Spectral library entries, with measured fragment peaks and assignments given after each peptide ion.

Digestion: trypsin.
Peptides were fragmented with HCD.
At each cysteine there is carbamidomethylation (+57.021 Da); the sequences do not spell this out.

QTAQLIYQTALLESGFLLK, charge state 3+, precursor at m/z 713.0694
[
147.113=0.65 "y1"
157.133=0.71
158.092=0.19
159.091=0.19
169.096=0.21
171.149=0.28
173.091=0.28
175.118=0.68
181.096=0.40
183.112=0.21
185.092=0.25
185.128=0.83
185.164=0.44
195.075=0.23
199.144=0.30
199.180=0.62
200.102=0.48
200.139=0.38
201.124=0.25
212.102=0.67 "b2-H2O"
213.086=0.25 "b2-NH3"
213.159=0.40
215.138=0.39
226.118=0.20
227.175=0.51
228.134=0.19
230.113=0.35 "b2"
238.117=0.19
240.098=0.20
242.149=0.26
243.133=0.51
260.196=0.54 "y2"
261.158=0.20
283.139=0.31 "b3-H2O"
284.196=0.46
288.202=1.00
292.128=0.92 "SGF internal"
301.151=0.41 "b3"
309.156=0.19
312.228=0.25
313.186=0.21 "AQL internal"
317.218=0.25
318.180=0.20 "GFL internal"
373.280=0.20 "y3"
375.165=0.87 "YQT-H2O internal"
383.266=0.20
393.174=0.27 "YQT internal"
405.213=0.31 "IYQ internal"
411.197=0.31 "b4-H2O"
412.180=0.54 "b4-NH3"
414.234=0.30 "TAQL internal"
429.209=0.19 "b4"
506.263=0.20 "IYQT internal"
524.281=0.32 "b5-H2O"
525.266=0.46 "b5-NH3"
537.288=0.22
542.294=0.37 "b5"
637.367=0.38 "b6-H2O"
638.362=0.20
655.378=0.46 "b6"
664.402=0.38 "y6"
793.442=0.39 "y7"
819.417=0.19
906.537=0.37 "y8"
]
How sure: firm

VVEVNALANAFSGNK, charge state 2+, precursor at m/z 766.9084
[
110.072=0.22
120.081=0.35 "immonium F"
127.087=0.10
129.066=0.06
129.102=0.41 "y1-H2O"
130.065=0.07
130.086=0.10 "y1-NH3"
136.076=0.28
141.102=0.06
143.118=0.09
147.059=0.06
147.113=0.19 "y1"
157.134=0.06 "AL-CO internal"
158.092=0.12 "NA-CO internal"
159.076=0.07
159.092=0.20
169.097=0.06
170.060=0.07
171.149=1.00 "a2"
175.119=0.17
175.143=0.10
183.113=0.19
183.149=0.06
185.128=0.05 "AL internal"
186.087=0.21 "NA internal"
199.144=0.82 "b2"
201.123=0.22 "VE-CO internal"
211.107=0.09 "VE-H2O internal"
212.103=0.06
214.119=0.08 "VN internal"
215.139=0.06
216.100=0.06
226.119=0.11
228.135=0.05
229.118=0.23 "VE internal"
240.134=0.07
244.129=0.06 "y2-NH3"
257.125=0.12 "ANA internal"
261.156=0.10 "y2"
283.140=0.06
285.156=0.12 "VNA internal"
288.133=0.06
299.171=0.14 "NAL internal"
310.177=0.06 "b3-H2O"
316.129=0.10
318.177=0.12 "y3"
325.150=0.14 "EVN-H2O internal"
328.186=0.30 "b3"
343.162=0.09 "EVN internal"
370.211=0.08 "NALA internal"
396.186=0.06 "y8-NH3 2+"
405.209=0.24 "y4"
414.197=0.07 "EVNA internal"
544.347=0.07
552.277=0.17 "y5"
623.314=0.11 "y6"
737.360=0.11 "y7"
808.396=0.14 "y8"
836.384=0.06
921.470=0.06 "y9"
928.482=0.08
935.455=0.05
992.492=0.06
1106.564=0.07 "y11"
]
How sure: firm

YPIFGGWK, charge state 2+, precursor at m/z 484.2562
[
69.070=0.03
70.066=0.52 "immonium P"
72.081=0.34
74.060=0.04
84.045=0.11
84.081=0.19 "immonium K-NH3"
86.097=1.00 "immonium L/I"
87.056=0.05
88.040=0.02
91.055=0.02
101.071=0.04
102.055=0.09
110.071=0.14
112.087=0.03
114.091=0.04
116.071=0.03
120.081=0.48 "immonium F"
127.086=0.06
129.102=0.15 "y1-H2O"
130.065=0.02
130.086=0.06 "y1-NH3"
131.118=0.02
136.075=0.25 "immonium Y"
141.102=0.02
143.118=0.07
147.044=0.02
147.112=0.10 "y1"
157.133=0.03
158.092=0.04
159.091=0.07 "immonium W"
167.093=0.03
171.112=0.02
173.128=0.02
175.119=0.13
183.113=0.03
183.149=0.12 "PI-CO internal"
185.165=0.09
186.088=0.02
197.127=0.03
199.180=0.03
200.139=0.02
201.123=0.03
210.149=0.04
211.144=0.04 "PI internal"
213.086=0.06
213.160=0.05
216.096=0.03
226.118=0.10
228.134=0.02
233.164=0.03
242.152=0.02
244.129=0.04
244.164=0.02
255.109=0.03
262.118=0.02 "FGG internal"
284.137=0.02
288.202=0.04
337.211=0.02
354.175=0.02
447.233=0.04 "y4"
572.351=0.02
594.299=0.07 "y5"
707.386=0.04 "y6"
756.471=0.04
]
How sure: firm

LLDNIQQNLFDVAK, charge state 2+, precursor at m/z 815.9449
[
120.081=1.00 "immonium F"
127.086=0.56
129.066=0.13
129.102=0.80 "y1-H2O"
130.086=0.33 "y1-NH3"
136.076=0.82
143.118=0.12
147.113=0.41 "y1"
155.081=0.11
155.117=0.11
158.092=0.13
159.091=0.18
167.081=0.12
169.097=0.17
169.133=0.12
171.113=0.13
173.129=0.16
175.119=0.57
183.113=0.31
183.149=0.11
185.055=0.11
185.091=0.12
185.164=0.13
187.143=0.11
195.075=0.13
197.128=0.15
199.180=0.79 "a2"
200.139=0.37 "y2-H2O"
201.123=0.29 "y2-NH3"
202.082=0.12
212.102=0.24
213.087=0.17
213.159=0.10
215.138=0.20
217.081=0.13
218.150=0.33 "y2"
226.118=0.12
227.175=0.42 "b2"
228.134=0.29
229.116=0.20
230.077=0.44
233.165=0.10
240.097=0.12
242.149=0.16
243.108=0.12
243.135=0.10
259.139=0.14
298.139=0.16
311.172=0.11
317.218=0.18 "y3"
339.166=0.13
342.204=0.15 "b3"
343.162=0.34 "LDN internal"
354.138=0.20
356.191=0.12 "NIQ internal"
358.209=0.11
369.223=0.13
411.226=0.17
432.245=0.17 "y4"
439.224=0.13
456.246=0.15 "b4"
467.225=0.16
579.316=0.22 "y5"
1061.569=0.20
]
How sure: firm